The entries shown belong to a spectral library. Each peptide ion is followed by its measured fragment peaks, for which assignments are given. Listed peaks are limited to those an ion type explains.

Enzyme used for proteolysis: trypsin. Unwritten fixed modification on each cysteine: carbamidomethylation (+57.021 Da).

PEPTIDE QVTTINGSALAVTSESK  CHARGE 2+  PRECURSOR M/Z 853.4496
312.157	1.7 b3-NH3
329.178	2.0 b3
412.212	7.5 b4-H2O
430.226	4.7 b4
450.214	8.3 y4
525.299	21.0 b5-H2O
526.281	9.3 b5-NH3
543.309	11.0 b5
551.262	18.6 y5
640.326	1.5 b6-NH3
650.330	2.9 y6
657.357	2.1 b6
697.340	2.3 b7-NH3
714.375	2.0 b7
739.885	6.6 y15++
834.450	4.0 y8
872.451	1.4 b9
905.493	6.4 y9
992.521	2.0 y10
1049.550	5.9 y11
1163.595	5.8 y12
1276.673	1.7 y13
1705.886	100.0 prec
Conf.: 0.99